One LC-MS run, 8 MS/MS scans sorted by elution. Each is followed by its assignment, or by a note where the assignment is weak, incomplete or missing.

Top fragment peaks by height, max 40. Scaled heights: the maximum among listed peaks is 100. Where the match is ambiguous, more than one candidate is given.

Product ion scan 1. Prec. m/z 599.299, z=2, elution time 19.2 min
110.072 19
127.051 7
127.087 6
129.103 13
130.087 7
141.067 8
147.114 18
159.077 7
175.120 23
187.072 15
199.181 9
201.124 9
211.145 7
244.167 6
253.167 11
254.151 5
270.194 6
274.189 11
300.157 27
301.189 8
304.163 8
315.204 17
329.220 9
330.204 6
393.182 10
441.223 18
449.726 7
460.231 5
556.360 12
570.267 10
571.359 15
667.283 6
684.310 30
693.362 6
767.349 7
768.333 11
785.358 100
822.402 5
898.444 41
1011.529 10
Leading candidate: ADLLTNEHER
Reliability: very strong, 99%
Calculated monoisotopic mass: 1196.5786 Da
Marked peaks:
110.072  imm. H
159.077  a2
175.120  y1
187.072  b2
300.157  b3
304.163  y2
393.182  y6^2
441.223  y3
449.726  y7^2
570.267  y4
667.283  y5-17
684.310  y5
767.349  y6-18
768.333  y6-17
785.358  y6
898.444  y7
1011.529  y8

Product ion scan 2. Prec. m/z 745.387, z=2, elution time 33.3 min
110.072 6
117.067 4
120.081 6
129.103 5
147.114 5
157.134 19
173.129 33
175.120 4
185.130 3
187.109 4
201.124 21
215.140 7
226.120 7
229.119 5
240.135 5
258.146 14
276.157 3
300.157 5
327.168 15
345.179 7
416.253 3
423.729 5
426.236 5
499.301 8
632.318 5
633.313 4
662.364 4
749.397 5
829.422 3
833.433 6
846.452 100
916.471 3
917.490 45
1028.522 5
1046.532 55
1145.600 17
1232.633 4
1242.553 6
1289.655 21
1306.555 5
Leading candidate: SLGSVQ(+0.98)APSYGARPV
Reliability: very strong, 99%
Calculated monoisotopic mass: 1488.7573 Da
Marked peaks:
173.129  a2
187.109  internal-SV
201.124  b2
215.140  y2
229.119  internal-VQ(+0.98)
240.135  b3-18
258.146  b3
300.157  internal-VQ(+0.98)A
327.168  b4-18
345.179  b4
423.729  y8^2
426.236  b5-18
499.301  y5
632.318  internal-PSYGAR
662.364  y6
749.397  y7
829.422  y8-17
846.452  y8
917.490  y9
1028.522  y10-18
1046.532  y10
1145.600  y11
1232.633  y12
1289.655  y13

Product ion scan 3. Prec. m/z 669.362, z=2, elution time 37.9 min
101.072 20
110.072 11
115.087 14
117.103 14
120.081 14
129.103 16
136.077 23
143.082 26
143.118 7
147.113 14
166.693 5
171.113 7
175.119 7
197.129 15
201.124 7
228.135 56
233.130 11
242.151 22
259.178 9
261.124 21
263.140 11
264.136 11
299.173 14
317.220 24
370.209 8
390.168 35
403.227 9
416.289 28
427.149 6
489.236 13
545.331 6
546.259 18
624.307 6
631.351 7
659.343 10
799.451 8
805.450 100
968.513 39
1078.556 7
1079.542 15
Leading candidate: AAVQYPYEVGIK
Reliability: very strong, 99%
Calculated monoisotopic mass: 1336.7027 Da
Marked peaks:
101.072  imm. Q
115.087  a2
129.103  y1-18
136.077  imm. Y
143.082  b2
143.118  internal-AV-28
147.113  y1
171.113  internal-AV
228.135  internal-VQ
233.130  internal-YP-28
242.151  b3
261.124  internal-YP
299.173  internal-AVQ
317.220  y3
370.209  b4
390.168  internal-PYE
403.227  y7^2
416.289  y4
489.236  internal-PYEV
545.331  y5
546.259  internal-PYEVG
659.343  internal-PYEVGI
805.450  y7
968.513  y8
1078.556  y9-18
1079.542  y9-17

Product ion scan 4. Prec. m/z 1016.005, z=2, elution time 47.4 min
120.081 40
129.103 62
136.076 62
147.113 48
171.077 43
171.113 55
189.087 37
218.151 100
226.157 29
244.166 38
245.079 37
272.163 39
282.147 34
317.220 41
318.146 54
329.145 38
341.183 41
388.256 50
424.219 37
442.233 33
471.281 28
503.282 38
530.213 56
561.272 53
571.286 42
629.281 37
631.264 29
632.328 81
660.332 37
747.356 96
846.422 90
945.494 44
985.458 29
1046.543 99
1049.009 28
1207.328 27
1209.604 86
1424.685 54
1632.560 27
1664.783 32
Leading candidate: LGTSTFSQYTVVDEN(+0.98)AVAK
Reliability: very strong, 99%
Calculated monoisotopic mass: 2029.9844 Da
Marked peaks:
120.081  imm. F
129.103  y1-18
136.076  imm. Y
147.113  y1
171.077  internal-TS-18
171.113  b2
189.087  internal-TS
218.151  y2
244.166  a3
245.079  internal-DE
272.163  b3
317.220  y3
341.183  b4-18
388.256  y4
442.233  b5-18
503.282  y5
632.328  y6
660.332  y12-18^2
747.356  y7
846.422  y8
945.494  y9
985.458  b9
1046.543  y10
1209.604  y11
1424.685  y13

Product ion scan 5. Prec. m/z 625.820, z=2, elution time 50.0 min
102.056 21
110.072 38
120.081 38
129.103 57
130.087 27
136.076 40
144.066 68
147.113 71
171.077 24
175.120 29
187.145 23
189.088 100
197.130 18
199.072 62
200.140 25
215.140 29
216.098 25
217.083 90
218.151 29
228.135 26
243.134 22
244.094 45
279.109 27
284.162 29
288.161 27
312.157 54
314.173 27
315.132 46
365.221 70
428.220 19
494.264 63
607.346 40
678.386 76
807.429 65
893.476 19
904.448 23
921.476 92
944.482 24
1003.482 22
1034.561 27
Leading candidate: N(+0.98)TLNEALEFAK
Reliability: very strong, 99%
Calculated monoisotopic mass: 1249.6190 Da
Marked peaks:
102.056  imm. E
120.081  imm. F
129.103  y1-18
130.087  y1-17
147.113  y1
187.145  internal-TL-28
189.088  a2
197.130  internal-TL-18
199.072  b2-18
200.140  y2-18
215.140  internal-TL
216.098  internal-NE-28
217.083  b2
218.151  y2
228.135  internal-LN
243.134  internal-LE
244.094  internal-NE
312.157  b3-18
314.173  internal-EAL
315.132  internal-NEA
365.221  y3
428.220  internal-LNEA
494.264  y4
607.346  y5
678.386  y6
807.429  y7
904.448  y8-17
921.476  y8
1034.561  y9

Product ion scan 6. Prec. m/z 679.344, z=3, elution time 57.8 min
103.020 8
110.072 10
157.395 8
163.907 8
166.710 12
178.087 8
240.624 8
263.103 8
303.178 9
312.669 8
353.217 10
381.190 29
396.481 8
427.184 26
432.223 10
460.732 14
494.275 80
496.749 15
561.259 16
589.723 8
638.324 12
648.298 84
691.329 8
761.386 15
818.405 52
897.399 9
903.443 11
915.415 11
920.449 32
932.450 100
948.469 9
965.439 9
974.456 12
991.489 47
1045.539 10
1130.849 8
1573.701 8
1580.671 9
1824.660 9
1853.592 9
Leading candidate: (+43.01)-HSLLPVDDAINGLSEEQR
Reliability: very strong, 99%
Calculated monoisotopic mass: 2034.9970 Da
Marked peaks:
110.072  imm. H
303.178  y2
381.190  b3
427.184  internal-PVDD
432.223  y3
460.732  b8^2
494.275  b4
561.259  y4
638.324  b12^2
648.298  y5
761.386  y6
818.405  y7
915.415  y8-17
920.449  b8
932.450  y8
991.489  b9
1045.539  y9

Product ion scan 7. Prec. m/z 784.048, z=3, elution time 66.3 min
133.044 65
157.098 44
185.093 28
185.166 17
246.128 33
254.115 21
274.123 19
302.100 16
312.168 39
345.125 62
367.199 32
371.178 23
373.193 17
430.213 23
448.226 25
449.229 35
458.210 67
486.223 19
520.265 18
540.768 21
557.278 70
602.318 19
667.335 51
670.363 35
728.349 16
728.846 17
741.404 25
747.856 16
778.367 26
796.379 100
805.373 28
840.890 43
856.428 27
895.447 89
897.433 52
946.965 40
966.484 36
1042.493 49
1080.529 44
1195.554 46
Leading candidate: SPC(+57.02)IVLADADLDNAVEFAHHGV
Reliability: strong, 95%
Calculated monoisotopic mass: 2349.1059 Da
Marked peaks:
133.044  imm. C(cam)
157.098  a2
185.093  b2
246.128  internal-C(+57.02)I-28
274.123  internal-C(+57.02)I
302.100  internal-DAD
312.168  y3
345.125  b3
371.178  internal-PC(+57.02)I
373.193  internal-C(+57.02)IV
430.213  a4
448.226  y8^2
449.229  y4
458.210  b4
520.265  y5
540.768  y10^2
557.278  b5
667.335  y6
670.363  b6
741.404  b7
747.856  y14^2
778.367  parent-17^3
796.379  y7
805.373  y15^2
840.890  y16^2
856.428  b8
895.447  y8
897.433  y17^2
946.965  y18^2
966.484  y9
1042.493  b10
1080.529  y10
1195.554  y11

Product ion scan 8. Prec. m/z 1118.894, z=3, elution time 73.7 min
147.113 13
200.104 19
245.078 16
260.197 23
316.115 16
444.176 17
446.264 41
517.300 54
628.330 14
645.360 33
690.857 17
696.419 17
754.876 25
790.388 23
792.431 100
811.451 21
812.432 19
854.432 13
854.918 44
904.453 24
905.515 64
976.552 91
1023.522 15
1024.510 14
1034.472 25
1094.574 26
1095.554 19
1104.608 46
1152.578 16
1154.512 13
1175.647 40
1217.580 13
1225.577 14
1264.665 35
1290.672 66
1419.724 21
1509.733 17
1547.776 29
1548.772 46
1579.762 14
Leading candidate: LLQANRDPDAGIDEAQ(+0.98)VEQDAQALFQAGELK
Reliability: moderate, 70%
Other contenders: LLQANRDPDAGIDEAQVEQ(+0.98)DAQALFQAGELK [very weak, 15%]; LLQAN(+0.98)RDPDAGIDEAQVEQDAQALFQAGELK [very weak, 10%]
The peaks do not settle the modification site.
Marked peaks under the best match:
147.113  y1
200.104  internal-QA
245.078  internal-DE
260.197  y2
316.115  internal-DEA
444.176  internal-EQDA
446.264  y4
517.300  y5
628.330  y6-17
645.360  y6
696.419  b6
754.876  b14^2
790.388  b15^2
792.431  y7
811.451  b7
854.918  b16^2
904.453  b17^2
905.515  y8
976.552  y9
1023.522  b9
1094.574  b10
1104.608  y10
1175.647  y11
1225.577  b23^2
1264.665  b12
1290.672  y12
1547.776  y14
1548.772  y14 isotope
1579.762  b15

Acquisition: The sample is from Homo sapiens. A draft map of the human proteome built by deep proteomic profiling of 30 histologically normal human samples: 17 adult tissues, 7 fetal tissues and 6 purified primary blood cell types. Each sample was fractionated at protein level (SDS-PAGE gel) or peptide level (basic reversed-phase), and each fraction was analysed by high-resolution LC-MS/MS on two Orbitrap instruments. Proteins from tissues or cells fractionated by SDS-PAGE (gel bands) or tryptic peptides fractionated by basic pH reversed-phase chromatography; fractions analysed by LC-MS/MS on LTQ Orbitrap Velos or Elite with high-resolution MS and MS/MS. Sample conditions: clinical group: histologically normal; time: adult; material: liver; extract: basic reversed-phase peptide fractionation; method: basic reversed-phase fractionation, LTQ Orbitrap Velos; fraction: 06. The experiment used HCD for fragmentation.